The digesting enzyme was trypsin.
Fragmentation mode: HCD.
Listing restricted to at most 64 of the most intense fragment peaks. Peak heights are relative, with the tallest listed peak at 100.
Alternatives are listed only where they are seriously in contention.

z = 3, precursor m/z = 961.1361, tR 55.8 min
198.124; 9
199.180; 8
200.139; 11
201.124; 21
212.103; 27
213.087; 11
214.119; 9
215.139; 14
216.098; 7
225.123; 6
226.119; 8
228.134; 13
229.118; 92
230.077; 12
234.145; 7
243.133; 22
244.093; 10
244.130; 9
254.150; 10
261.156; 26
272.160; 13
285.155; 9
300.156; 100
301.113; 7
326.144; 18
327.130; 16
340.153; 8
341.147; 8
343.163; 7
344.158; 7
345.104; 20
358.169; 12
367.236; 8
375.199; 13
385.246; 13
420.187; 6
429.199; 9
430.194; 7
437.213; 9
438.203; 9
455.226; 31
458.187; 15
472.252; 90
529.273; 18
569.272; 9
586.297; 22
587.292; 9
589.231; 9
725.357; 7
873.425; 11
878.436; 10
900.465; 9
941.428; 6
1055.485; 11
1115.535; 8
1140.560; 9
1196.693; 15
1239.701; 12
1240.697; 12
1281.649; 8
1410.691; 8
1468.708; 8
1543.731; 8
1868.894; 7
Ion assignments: nothing assigned
Candidates: no reliable match
Observed mass: 2880.386 Da